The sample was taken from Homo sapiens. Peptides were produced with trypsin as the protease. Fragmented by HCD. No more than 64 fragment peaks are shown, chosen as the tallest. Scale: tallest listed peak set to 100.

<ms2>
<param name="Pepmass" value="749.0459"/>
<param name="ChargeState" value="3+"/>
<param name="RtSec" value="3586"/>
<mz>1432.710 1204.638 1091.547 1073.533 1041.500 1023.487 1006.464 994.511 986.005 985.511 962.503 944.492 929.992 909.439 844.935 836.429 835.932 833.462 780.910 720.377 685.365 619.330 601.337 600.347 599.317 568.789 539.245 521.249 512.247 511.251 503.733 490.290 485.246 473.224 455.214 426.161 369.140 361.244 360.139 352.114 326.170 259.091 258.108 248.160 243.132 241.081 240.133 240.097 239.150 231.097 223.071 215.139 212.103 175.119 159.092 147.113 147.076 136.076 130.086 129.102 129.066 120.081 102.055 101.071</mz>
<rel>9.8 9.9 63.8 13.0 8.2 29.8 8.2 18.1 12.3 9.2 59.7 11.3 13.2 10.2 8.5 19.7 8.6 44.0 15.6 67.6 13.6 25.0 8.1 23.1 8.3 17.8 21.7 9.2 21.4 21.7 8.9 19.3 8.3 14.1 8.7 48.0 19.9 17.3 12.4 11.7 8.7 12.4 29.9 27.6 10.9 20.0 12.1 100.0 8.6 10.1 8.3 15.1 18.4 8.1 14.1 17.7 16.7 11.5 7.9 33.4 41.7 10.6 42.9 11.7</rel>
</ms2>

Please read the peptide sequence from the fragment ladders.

The precursor appears at m/z 749.0459 with charge 3+; its neutral mass is 2244.116 Da.

Stepping through the y ions from the C-terminus, beginning from water plus a proton (19.018):
y1 147.113: +128.095 = K
y2 248.160: +101.047 = T
y3 361.244: +113.084 = L/I
y4 490.290: +129.046 = E
y5 619.330: +129.040 = E
y6 720.377: +101.047 = T
y7 833.462: +113.085 = L/I
y8 962.503: +129.041 = E
y9 1091.547: +129.044 = E
y10 1204.638: +113.091 = L/I
y12 1432.710: +228.072 = possibly N + N
Subtract the last y ion from the whole peptide (MH+): 812.41 = a gap (residues unknown)

Reading from the N-terminal end, the b series starts at a proton (1.007):
b2 258.108: +257.101 = a gap (could be A + W, or C(+57.02) + P, or E + Q, in either order)
b ion 1041.500: +783.392 = a gap (residues unknown)

b 258.108 plus y 1432.710 differs from the neutral mass plus two protons by 555.31 = a gap (residues unknown)

From these steps alone: [gap 257.101][gap 555.31][gap 228.072]LEELTEELTK. L is written for L/I.

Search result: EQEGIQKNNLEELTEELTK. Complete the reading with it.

257.101: EQ, 257.101 by calculation
555.31: EGIQK, 555.302 by calculation
228.072: NN, 228.086 by calculation
Whole peptide: calculated 2244.112 Da, measured 2244.116.

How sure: 0.99
Assignments: 147.113 y1; 248.160 y2; 361.244 y3; 490.290 y4; 619.330 y5; 720.377 y6; 833.462 y7; 962.503 y8; 1091.547 y9; 1204.638 y10; 1432.710 y12; 780.910 y13(2+); 844.935 y14(2+); 929.992 y16(2+); 994.511 y17(2+); 258.108 b2; 1041.500 b9; 521.249 b9(2+); 129.102 y1-H2O; 130.086 y1-NH3; 944.492 y8-H2O; 1073.533 y9-H2O; 835.932 y14-H2O(2+); 836.429 y14-NH3(2+); 985.511 y17-H2O(2+); 986.005 y17-NH3(2+); 240.097 b2-H2O; 241.081 b2-NH3; 369.140 b3-H2O; 426.161 b4-H2O; 539.245 b5-H2O; 909.439 b8-H2O; 1023.487 b9-H2O; 512.247 b9-H2O(2+); 568.789 b10-H2O(2+); 102.055 a1; 215.139 int. LT; 231.097 int. TE; 243.132 int. LE; 259.091 int. EE; 360.139 int. TEE; 473.224 int. EELT; 485.246 int. QKNN; 101.071 Imm-Q